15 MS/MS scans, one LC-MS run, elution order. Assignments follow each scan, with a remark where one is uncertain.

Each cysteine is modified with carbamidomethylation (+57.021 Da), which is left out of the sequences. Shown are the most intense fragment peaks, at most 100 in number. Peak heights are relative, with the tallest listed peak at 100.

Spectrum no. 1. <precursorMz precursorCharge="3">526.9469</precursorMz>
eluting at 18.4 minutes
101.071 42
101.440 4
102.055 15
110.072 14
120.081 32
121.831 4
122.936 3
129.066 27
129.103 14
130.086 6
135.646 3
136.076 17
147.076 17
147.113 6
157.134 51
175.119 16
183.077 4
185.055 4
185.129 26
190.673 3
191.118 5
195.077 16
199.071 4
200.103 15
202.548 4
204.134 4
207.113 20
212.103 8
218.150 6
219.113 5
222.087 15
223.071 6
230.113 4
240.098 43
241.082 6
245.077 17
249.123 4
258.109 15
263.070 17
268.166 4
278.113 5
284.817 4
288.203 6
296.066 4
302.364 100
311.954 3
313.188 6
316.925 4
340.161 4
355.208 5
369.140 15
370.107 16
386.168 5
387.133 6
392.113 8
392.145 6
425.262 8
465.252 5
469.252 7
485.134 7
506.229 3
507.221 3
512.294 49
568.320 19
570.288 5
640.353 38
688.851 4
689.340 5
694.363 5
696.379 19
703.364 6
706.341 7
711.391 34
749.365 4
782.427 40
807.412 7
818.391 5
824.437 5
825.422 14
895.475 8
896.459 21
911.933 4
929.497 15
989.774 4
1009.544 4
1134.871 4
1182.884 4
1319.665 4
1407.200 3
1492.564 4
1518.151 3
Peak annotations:
147.113 → y1
218.150 → y2
355.208 → y3
469.252 → y4
568.320 → y5
696.379 → y6
825.422 → y7
896.459 → y8
1009.544 → y9
185.129 → b2
313.188 → b3
570.288 → b5
129.103 → y1-H2O
130.086 → y1-NH3
688.851 → y12-H2O++
689.340 → y12-NH3++
157.134 → a2
386.168 → int(QEQ)
101.071 → Imm-Q
102.055 → Imm-E
110.072 → Imm-H
Hits:
1. LAQEQIAQ(deam)QVNHAK: 0.98
Modifications: deamidation on Q8 | Protein's organism: Legionella pneumophila

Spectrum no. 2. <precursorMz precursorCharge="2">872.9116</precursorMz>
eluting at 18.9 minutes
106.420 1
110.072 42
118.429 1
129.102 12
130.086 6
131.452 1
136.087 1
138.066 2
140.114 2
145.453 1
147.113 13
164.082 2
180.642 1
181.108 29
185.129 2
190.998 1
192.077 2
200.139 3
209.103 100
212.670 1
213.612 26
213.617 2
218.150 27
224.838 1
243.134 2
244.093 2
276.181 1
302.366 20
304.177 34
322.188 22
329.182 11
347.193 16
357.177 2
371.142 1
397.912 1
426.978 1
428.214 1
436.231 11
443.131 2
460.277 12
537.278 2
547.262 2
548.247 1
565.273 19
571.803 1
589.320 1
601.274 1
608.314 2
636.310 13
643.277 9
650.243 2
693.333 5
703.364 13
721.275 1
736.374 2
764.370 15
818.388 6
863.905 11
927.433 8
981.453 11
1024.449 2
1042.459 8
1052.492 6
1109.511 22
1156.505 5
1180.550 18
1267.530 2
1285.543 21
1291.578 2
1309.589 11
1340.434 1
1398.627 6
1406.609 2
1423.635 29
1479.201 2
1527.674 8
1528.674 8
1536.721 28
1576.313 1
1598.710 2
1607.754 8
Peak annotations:
147.113 → y1
218.150 → y2
347.193 → y3
460.277 → y4
589.320 → y5
703.364 → y6
818.388 → y7
981.453 → y8
1052.492 → y9
1109.511 → y10
1180.550 → y11
1309.589 → y12
1423.635 → y13
1536.721 → y14
1607.754 → y15
209.103 → b2
322.188 → b3
436.231 → b4
565.273 → b5
636.310 → b6
693.333 → b7
764.370 → b8
927.433 → b9
1042.459 → b10
1156.505 → b11
1285.543 → b12
643.277 → b12++
1398.627 → b13
1527.674 → b14
1598.710 → b15
129.102 → y1-H2O
130.086 → y1-NH3
200.139 → y2-H2O
329.182 → y3-H2O
1291.578 → y12-H2O
1406.609 → y13-NH3
304.177 → b3-H2O
547.262 → b5-H2O
548.247 → b5-NH3
1024.449 → b10-H2O
1267.530 → b12-H2O
181.108 → a2
537.278 → a5
608.314 → a6
736.374 → a8
863.905 → parent-H2O++
185.129 → int(AI)
243.134 → int(EI)
244.093 → int(NE)
357.177 → int(INE)
428.214 → int(AINE)
110.072 → Imm-H
1528.674 → b14 iso1
Hits:
1. HAINEAGAYDNEIEAK: 0.99
Modifications: none | Protein's organism: Legionella pneumophila

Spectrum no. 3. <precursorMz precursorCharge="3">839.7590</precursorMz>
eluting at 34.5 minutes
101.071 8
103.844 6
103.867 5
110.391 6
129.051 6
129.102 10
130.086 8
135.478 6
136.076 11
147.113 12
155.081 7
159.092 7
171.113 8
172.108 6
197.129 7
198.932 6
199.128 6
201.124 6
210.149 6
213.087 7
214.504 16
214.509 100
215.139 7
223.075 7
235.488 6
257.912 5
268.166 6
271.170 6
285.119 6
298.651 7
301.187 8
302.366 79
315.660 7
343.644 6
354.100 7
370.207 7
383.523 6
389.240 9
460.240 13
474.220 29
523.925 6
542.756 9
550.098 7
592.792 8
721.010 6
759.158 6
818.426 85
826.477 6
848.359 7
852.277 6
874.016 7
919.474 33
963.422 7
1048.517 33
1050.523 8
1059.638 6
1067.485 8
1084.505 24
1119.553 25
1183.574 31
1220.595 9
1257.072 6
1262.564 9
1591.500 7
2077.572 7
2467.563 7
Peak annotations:
147.113 → y1
389.240 → y3
818.426 → y8
919.474 → y9
460.240 → y9++
1048.517 → y10
1119.553 → y11
1220.595 → y12
1084.505 → b10
542.756 → b10++
1183.574 → b11
129.102 → y1-H2O
130.086 → y1-NH3
1067.485 → b10-NH3
101.071 → a1
172.108 → a2
136.076 → Imm-Y
Hits:
1. QAGYDHGEILVLTAETPSSSAIEK isolated at M+1: 0.90
Modifications: none

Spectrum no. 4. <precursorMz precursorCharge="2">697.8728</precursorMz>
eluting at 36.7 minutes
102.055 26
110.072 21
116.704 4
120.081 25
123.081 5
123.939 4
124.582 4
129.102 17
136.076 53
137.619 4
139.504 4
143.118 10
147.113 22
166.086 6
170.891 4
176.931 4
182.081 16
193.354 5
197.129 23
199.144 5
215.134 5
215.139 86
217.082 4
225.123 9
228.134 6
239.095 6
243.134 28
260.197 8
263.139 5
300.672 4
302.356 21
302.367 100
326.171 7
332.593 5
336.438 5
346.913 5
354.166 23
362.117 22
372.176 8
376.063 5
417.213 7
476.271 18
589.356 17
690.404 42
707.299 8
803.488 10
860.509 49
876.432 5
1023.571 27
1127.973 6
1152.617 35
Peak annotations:
147.113 → y1
260.197 → y2
476.271 → y4
589.356 → y5
690.404 → y6
803.488 → y7
860.509 → y8
1023.571 → y9
1152.617 → y10
243.134 → b2
372.176 → b3
129.102 → y1-H2O
225.123 → b2-H2O
354.166 → b3-H2O
102.055 → a1
215.139 → a2
217.082 → int(SE)
136.076 → Imm-Y
Hits:
1. EIEYGLTISEIK: 0.99
Modifications: none

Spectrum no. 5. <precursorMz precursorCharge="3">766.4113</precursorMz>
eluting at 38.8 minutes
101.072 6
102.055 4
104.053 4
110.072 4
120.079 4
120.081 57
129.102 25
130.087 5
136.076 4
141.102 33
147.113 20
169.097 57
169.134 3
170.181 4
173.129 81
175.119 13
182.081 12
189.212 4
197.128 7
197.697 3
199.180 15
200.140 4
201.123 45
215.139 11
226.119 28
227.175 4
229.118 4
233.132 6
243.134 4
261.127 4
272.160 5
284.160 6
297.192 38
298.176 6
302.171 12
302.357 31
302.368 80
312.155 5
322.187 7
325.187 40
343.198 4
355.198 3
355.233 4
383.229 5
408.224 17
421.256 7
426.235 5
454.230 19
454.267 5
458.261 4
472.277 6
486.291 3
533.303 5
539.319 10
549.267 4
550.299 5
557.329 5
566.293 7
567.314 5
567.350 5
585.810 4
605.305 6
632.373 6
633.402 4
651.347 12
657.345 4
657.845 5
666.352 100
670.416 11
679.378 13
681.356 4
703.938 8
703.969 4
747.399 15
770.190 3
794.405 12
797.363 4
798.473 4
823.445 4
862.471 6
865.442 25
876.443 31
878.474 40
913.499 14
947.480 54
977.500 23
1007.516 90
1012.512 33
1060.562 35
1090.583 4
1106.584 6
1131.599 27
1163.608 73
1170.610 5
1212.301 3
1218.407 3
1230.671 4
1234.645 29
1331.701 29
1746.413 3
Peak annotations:
147.113 → y1
566.293 → y4
679.378 → y5
794.405 → y6
865.442 → y7
1012.512 → y8
458.261 → b4
557.329 → b5
670.416 → b6
1170.610 → b11
585.810 → b11++
129.102 → y1-H2O
130.087 → y1-NH3
549.267 → y4-NH3
539.319 → b5-H2O
101.072 → Imm-Q
102.055 → Imm-E
120.081 → Imm-F
136.076 → Imm-Y
Hits:
1. KTVEVINQSNGLFADIQQYK isolated at M+2: 0.90
Modifications: none

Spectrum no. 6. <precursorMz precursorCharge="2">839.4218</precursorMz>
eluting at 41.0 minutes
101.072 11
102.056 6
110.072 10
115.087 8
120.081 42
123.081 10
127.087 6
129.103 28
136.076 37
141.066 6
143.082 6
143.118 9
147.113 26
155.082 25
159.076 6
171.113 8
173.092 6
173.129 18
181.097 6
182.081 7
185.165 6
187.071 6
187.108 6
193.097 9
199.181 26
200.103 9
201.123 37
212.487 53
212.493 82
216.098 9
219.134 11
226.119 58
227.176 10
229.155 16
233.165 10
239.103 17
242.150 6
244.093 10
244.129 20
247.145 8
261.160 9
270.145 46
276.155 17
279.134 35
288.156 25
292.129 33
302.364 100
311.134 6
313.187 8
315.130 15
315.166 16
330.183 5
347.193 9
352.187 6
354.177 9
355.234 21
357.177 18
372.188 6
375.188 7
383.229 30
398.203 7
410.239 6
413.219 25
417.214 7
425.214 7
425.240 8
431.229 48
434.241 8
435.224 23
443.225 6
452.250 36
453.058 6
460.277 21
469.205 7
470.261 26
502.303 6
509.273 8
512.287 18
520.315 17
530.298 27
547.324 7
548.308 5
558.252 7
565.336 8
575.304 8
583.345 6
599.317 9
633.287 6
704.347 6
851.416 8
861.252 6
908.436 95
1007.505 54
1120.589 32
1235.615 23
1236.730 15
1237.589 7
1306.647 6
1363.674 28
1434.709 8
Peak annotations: -
Hits: no reliable match

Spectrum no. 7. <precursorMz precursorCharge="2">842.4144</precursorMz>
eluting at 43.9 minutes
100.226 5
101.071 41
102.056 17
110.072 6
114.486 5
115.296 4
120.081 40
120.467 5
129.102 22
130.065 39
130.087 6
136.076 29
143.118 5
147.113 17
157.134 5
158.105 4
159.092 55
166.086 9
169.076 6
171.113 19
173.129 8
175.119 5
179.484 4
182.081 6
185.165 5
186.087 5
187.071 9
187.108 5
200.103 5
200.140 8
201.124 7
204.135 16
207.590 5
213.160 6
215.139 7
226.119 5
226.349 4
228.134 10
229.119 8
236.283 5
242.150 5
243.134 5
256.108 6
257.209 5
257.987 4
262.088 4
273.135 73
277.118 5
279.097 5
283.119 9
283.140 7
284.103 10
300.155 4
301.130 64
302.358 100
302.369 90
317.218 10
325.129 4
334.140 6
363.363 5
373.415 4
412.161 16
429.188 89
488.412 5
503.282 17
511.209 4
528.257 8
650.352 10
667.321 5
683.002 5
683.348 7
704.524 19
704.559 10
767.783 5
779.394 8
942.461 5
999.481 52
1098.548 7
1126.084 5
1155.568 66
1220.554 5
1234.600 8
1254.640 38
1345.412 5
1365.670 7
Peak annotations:
147.113 → y1
204.135 → y2
317.218 → y3
503.282 → y5
650.352 → y6
779.394 → y7
942.461 → y8
999.481 → y9
1098.548 → y10
1155.568 → y11
1254.640 → y12
301.130 → b2
429.188 → b3
528.257 → b4
129.102 → y1-H2O
130.087 → y1-NH3
187.108 → y2-NH3
1365.670 → y13-NH3
283.119 → b2-H2O
284.103 → b2-NH3
412.161 → b3-NH3
667.321 → b6-NH3
273.135 → a2
143.118 → int(LG-CO)
171.113 → int(LG)
187.071 → int(AD)
200.140 → int(QV-CO)
201.124 → int(DL-CO)
228.134 → int(QV)
229.119 → int(DL)
277.118 → int(EF)
300.155 → int(ADL)
334.140 → int(FAD)
101.071 → Imm-Q
102.056 → Imm-E
120.081 → Imm-F
136.076 → Imm-Y
159.092 → Imm-W
Hits:
1. NWQVGVGYEFADLGK isolated at M+1: 0.99
Modifications: none

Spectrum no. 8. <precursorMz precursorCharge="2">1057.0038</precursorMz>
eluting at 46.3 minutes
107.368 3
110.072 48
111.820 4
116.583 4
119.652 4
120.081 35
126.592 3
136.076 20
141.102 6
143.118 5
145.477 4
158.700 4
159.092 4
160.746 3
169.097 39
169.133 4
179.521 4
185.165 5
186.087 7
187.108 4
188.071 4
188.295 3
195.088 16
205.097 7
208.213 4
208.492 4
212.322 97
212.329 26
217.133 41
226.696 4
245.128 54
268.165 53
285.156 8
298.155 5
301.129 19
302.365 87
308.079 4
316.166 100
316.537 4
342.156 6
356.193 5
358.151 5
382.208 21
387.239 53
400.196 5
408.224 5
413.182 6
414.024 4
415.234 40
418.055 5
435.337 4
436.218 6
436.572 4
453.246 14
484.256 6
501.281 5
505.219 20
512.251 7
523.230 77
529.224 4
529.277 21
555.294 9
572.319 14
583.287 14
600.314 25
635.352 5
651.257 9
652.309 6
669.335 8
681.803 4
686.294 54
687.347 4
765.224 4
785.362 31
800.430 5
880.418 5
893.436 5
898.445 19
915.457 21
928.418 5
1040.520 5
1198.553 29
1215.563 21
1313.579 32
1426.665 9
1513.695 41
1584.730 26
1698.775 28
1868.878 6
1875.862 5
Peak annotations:
523.230 → y4
686.294 → y5
785.362 → y6
898.445 → y7
1198.553 → y10
1313.579 → y11
1426.665 → y12
1513.695 → y13
1584.730 → y14
1698.775 → y15
1868.878 → y17
245.128 → b2
316.166 → b3
415.234 → b4
529.277 → b5
600.314 → b6
687.347 → b7
800.430 → b8
915.457 → b9
1215.563 → b12
505.219 → y4-H2O
298.155 → b3-H2O
512.251 → b5-NH3
583.287 → b6-NH3
669.335 → b7-H2O
217.133 → a2
387.239 → a4
501.281 → a5
572.319 → a6
141.102 → int(PA-CO)
169.097 → int(PA)
186.087 → int(NA)
195.088 → int(HG)
205.097 → int(GF)
268.165 → int(PAV)
285.156 → int(AVN)
301.129 → int(YH)
342.156 → int(HGF)
356.193 → int(AVNA)
358.151 → int(YHG)
382.208 → int(PAVN)
400.196 → int(VYH)
453.246 → int(PAVNA)
110.072 → Imm-H
120.081 → Imm-F
136.076 → Imm-Y
Hits:
1. FPAVNASIDGQDIVYHGFY: 0.99
Modifications: none

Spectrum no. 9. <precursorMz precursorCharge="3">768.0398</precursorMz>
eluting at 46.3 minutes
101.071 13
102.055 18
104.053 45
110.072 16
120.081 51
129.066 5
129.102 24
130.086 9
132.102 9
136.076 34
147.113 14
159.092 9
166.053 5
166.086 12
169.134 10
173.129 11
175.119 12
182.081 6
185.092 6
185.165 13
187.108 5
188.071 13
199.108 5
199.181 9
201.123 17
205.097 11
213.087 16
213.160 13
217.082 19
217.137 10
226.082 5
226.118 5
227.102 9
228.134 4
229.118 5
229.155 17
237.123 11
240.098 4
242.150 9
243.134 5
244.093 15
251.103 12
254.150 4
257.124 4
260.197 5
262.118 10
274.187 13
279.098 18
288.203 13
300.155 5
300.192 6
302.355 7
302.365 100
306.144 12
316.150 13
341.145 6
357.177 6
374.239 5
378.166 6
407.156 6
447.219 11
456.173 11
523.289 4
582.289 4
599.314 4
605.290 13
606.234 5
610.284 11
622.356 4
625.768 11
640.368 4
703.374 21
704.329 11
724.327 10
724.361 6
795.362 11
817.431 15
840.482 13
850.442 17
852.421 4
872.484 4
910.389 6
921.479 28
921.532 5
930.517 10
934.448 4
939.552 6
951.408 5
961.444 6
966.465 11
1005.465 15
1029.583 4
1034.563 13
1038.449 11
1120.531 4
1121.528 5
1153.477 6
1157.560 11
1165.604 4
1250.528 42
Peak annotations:
147.113 → y1
260.197 → y2
374.239 → y3
703.374 → y6
850.442 → y7
921.479 → y8
1034.563 → y9
1165.604 → y10
257.124 → b2
599.314 → b6
1005.465 → b9
129.102 → y1-H2O
130.086 → y1-NH3
240.098 → b2-NH3
582.289 → b6-NH3
1250.528 → b11-NH3
101.071 → a1
306.144 → int(AFS)
407.156 → int(YEN)
102.055 → Imm-E
104.053 → Imm-M
120.081 → Imm-F
136.076 → Imm-Y
Hits:
1. QQASIAYENMMIAFSNQNIK isolated at M+1: 0.99
Modifications: none

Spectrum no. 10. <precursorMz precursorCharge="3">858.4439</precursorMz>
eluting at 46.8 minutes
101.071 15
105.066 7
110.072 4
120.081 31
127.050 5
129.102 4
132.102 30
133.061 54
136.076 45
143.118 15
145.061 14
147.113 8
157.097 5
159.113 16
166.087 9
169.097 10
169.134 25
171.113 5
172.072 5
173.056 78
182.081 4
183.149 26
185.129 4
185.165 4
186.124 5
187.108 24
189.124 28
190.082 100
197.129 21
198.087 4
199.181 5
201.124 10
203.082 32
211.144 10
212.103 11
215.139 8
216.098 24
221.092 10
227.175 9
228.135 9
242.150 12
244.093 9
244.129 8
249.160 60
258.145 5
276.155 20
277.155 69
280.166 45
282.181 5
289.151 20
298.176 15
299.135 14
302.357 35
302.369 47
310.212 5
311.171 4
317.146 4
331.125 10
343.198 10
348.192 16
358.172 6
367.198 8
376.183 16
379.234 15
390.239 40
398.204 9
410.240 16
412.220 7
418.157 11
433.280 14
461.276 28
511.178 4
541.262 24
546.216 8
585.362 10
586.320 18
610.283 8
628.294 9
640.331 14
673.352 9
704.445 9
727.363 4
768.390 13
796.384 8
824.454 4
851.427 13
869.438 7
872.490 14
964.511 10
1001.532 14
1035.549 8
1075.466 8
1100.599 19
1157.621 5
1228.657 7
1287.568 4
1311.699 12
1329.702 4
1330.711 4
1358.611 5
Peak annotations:
133.061 → y1
190.082 → y2
289.151 → y3
376.183 → y4
586.320 → y6
673.352 → y7
277.155 → b2
390.239 → b3
461.276 → b4
872.490 → b8
1001.532 → b9
1100.599 → b10
1157.621 → b11
1228.657 → b12
1329.702 → b13
172.072 → y2-H2O
173.056 → y2-NH3
358.172 → y4-H2O
1311.699 → b13-H2O
249.160 → a2
433.280 → a4
198.087 → int(SGA-H2O)
216.098 → int(SGA)
228.135 → int(VGA)
244.093 → int(GAD)
244.129 → int(SVG)
280.166 → int(SPI-H2O)
282.181 → int(IAP)
298.176 → int(SPI)
299.135 → int(PSN)
331.125 → int(SGAD)
343.198 → int(TIQ)
412.220 → int(PSNL)
541.262 → int(PSNLE)
640.331 → int(PSNLEV)
101.071 → Imm-Q
136.076 → Imm-Y
1330.711 → b13 iso1
Hits:
1. YIIAPSNLEVGATIQSGADSPISVGN: 0.99
Modifications: none | Protein's organism: Legionella pneumophila

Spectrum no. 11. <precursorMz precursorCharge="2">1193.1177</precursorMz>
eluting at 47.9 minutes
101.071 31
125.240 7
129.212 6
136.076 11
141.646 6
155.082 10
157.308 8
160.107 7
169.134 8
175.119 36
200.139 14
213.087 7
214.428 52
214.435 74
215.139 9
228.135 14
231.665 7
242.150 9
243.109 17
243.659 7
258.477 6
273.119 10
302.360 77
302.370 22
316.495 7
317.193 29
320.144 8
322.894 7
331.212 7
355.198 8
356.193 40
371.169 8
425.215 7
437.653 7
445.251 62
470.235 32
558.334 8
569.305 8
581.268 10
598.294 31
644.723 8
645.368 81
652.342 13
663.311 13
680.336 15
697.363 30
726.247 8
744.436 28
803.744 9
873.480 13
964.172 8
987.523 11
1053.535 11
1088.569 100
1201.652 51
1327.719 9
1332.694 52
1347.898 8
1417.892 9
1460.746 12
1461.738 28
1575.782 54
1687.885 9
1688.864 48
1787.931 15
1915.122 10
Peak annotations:
175.119 → y1
317.193 → y3
445.251 → y4
558.334 → y5
645.368 → y6
744.436 → y7
873.480 → y8
987.523 → y9
1088.569 → y10
1201.652 → y11
1332.694 → y12
1461.738 → y13
1575.782 → y14
1688.864 → y15
1787.931 → y16
228.135 → b2
356.193 → b3
470.235 → b4
598.294 → b5
697.363 → b6
1053.535 → b9
581.268 → b5-NH3
680.336 → b6-NH3
200.139 → a2
215.139 → int(IT)
242.150 → int(LQ)
243.109 → int(QN)
371.169 → int(QNQ)
101.071 → Imm-Q
Hits:
1. NLQNQVLNQ(deam)MITNEVSIQAAR: 0.90
2. NLQNQVLN(deam)QMITNEVSIQAAR: 0.05
Modifications: deamidation on Q9

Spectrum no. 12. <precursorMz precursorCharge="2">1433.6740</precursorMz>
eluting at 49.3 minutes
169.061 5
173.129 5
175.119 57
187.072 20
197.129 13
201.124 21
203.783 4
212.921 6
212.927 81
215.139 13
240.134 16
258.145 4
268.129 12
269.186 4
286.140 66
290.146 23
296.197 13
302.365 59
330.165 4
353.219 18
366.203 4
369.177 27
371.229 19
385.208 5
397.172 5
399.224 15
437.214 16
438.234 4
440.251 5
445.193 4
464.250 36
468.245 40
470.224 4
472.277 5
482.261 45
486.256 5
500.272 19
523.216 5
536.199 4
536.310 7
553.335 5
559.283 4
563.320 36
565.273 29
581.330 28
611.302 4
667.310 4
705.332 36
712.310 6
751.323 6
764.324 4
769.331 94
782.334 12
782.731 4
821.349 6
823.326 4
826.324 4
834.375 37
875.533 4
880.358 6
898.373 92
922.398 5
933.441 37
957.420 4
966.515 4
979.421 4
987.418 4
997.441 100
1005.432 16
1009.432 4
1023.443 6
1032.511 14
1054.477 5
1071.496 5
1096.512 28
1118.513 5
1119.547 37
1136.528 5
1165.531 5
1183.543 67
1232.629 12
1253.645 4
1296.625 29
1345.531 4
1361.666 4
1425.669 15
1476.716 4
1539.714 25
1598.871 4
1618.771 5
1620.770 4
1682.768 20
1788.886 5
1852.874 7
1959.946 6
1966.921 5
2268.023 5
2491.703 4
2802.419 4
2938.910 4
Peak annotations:
175.119 → y1
290.146 → y2
437.214 → y3
565.273 → y4
712.310 → y5
769.331 → y6
898.373 → y7
997.441 → y8
1096.512 → y9
1183.543 → y10
1296.625 → y11
1425.669 → y12
1539.714 → y13
1682.768 → y14
1852.874 → y16
1966.921 → y17
2268.023 → y20
187.072 → b2
286.140 → b3
399.224 → b4
500.272 → b5
1071.496 → b11
705.332 → y6-CH4SO
751.323 → y6-H2O
834.375 → y7-CH4SO
880.358 → y7-H2O
933.441 → y8-CH4SO
1032.511 → y9-CH4SO
1119.547 → y10-CH4SO
1165.531 → y10-H2O
1232.629 → y11-CH4SO
1361.666 → y12-CH4SO
1618.771 → y14-CH4SO
1788.886 → y16-CH4SO
1959.946 → y18-CH4SO
169.061 → b2-H2O
268.129 → b3-H2O
482.261 → b5-H2O
581.330 → b6-H2O
1054.477 → b11-NH3
258.145 → a3
371.229 → a4
472.277 → a5
173.129 → int(TV-CO)
197.129 → int(IT-H2O)
201.124 → int(TV)
215.139 → int(IT)
330.165 → int(TVE)
385.208 → int(VVEG)
445.193 → int(TVED)
Hits:
1. EGVITVEDGNGLE(me)NELSVVEGM(ox)QFDR: 0.90
Modifications: methylation on E13 and oxidation on M22 | Protein's organism: Legionella pneumophila

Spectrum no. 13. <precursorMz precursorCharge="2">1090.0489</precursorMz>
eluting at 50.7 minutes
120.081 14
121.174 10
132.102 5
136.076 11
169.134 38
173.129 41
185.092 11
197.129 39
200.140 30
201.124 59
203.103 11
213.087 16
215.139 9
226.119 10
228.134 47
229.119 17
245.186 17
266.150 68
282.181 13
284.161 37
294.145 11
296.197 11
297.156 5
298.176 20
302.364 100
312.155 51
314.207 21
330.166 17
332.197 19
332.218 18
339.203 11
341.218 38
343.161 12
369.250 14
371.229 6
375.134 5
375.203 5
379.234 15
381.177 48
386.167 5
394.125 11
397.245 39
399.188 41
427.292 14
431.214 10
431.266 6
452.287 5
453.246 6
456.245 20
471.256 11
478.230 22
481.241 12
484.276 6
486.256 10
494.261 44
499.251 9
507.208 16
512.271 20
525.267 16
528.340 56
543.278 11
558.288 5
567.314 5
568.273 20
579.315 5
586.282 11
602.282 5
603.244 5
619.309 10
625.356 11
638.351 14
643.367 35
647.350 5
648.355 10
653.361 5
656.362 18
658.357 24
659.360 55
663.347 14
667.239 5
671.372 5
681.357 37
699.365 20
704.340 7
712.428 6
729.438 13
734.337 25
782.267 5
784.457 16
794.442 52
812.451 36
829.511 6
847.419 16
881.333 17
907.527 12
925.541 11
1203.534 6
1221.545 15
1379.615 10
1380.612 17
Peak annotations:
132.102 → y1
245.186 → y2
332.218 → y3
528.340 → y5
643.367 → y6
228.134 → b2
341.218 → b3
456.245 → b4
619.309 → b5
734.337 → b6
847.419 → b7
1221.545 → b10
314.207 → y3-H2O
625.356 → y6-H2O
602.282 → b5-NH3
1203.534 → b10-H2O
200.140 → a2
266.150 → int(PVS-H2O)
284.161 → int(PVS)
312.155 → int(DPV)
330.166 → int(TID)
375.134 → int(CDV)
394.125 → int(DYD)
397.245 → int(PVSL)
399.188 → int(DPVS)
431.214 → int(TTID)
507.208 → int(IDYD)
136.076 → Imm-Y
Hits:
1. NLIDYDICDVTTIDPVSLL: 0.99
Modifications: only the fixed ones | Protein's organism: Legionella pneumophila

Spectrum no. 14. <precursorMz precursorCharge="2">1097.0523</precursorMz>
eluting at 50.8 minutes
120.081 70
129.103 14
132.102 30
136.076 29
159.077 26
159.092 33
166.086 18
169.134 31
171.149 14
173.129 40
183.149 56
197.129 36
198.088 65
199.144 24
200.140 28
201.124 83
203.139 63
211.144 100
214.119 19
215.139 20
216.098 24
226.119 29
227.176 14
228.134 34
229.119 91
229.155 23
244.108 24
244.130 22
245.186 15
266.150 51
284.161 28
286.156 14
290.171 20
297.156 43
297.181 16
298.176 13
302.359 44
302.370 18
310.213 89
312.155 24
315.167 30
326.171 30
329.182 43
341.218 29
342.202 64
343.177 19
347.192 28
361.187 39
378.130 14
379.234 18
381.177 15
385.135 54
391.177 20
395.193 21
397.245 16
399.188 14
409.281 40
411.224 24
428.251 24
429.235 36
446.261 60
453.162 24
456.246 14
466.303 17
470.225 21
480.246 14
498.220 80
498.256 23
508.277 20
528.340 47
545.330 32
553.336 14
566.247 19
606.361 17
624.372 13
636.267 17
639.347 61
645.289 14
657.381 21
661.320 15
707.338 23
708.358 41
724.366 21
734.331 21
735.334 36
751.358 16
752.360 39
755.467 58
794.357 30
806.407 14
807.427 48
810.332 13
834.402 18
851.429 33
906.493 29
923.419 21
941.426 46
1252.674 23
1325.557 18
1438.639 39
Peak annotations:
132.102 → y1
203.139 → y2
290.171 → y3
347.192 → y4
446.261 → y5
545.330 → y6
755.467 → y8
1252.674 → y13
229.119 → b2
342.202 → b3
429.235 → b4
794.357 → b7
941.426 → b8
1325.557 → b12
1438.639 → b13
329.182 → y4-H2O
428.251 → y5-H2O
411.224 → b4-H2O
498.256 → b5-H2O
661.320 → b6-H2O
923.419 → b8-H2O
201.124 → a2
198.088 → int(GSA-H2O)
216.098 → int(GSA)
226.119 → int(VGS-H2O)
244.130 → int(VGS)
310.213 → int(PIV)
315.167 → int(VGSA)
326.171 → int(DIP)
385.135 → int(PGDD)
409.281 → int(PIVV)
453.162 → int(SSYD)
466.303 → int(PIVVG)
498.220 → int(PGDDI)
553.336 → int(PIVVGS)
120.081 → Imm-F
136.076 → Imm-Y
Hits:
1. DLLSSYDFPGDDIPIVVGSAL: 0.99
Modifications: none | Protein's organism: Legionella pneumophila

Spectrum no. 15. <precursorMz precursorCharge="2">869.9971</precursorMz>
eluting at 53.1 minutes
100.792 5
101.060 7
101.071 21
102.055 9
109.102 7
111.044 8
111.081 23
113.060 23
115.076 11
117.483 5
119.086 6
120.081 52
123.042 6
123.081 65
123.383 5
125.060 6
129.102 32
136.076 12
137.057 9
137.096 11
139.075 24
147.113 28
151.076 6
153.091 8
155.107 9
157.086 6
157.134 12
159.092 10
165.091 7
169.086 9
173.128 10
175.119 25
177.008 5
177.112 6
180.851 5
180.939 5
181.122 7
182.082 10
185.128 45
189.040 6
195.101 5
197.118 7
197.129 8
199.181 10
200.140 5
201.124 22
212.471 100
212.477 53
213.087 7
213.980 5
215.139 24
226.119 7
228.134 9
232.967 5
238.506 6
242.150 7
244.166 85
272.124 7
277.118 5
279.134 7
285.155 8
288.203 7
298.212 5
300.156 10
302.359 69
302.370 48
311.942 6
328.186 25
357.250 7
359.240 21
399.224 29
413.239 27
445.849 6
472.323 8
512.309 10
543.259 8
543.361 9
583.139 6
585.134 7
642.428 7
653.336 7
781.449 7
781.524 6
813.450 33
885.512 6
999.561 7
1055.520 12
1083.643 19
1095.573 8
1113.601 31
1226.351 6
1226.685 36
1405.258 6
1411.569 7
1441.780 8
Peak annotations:
175.119 → y1
288.203 → y2
359.240 → y3
472.323 → y4
543.361 → y5
642.428 → y6
885.512 → y8
999.561 → y9
1113.601 → y10
1226.685 → y11
185.128 → b2
298.212 → b3
413.239 → b4
512.309 → b5
157.134 → a2
102.055 → Imm-E
Hits:
1. LAIDVLNNNEVAIALR isolated at M+1: 0.99
Modifications: none

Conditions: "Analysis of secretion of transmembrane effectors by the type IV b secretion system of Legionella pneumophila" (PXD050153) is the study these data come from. Sample organism: Legionella pneumophila. The peptides come from proteins digested with trypsin. MS/MS on Q Exactive, fragmentation by HCD.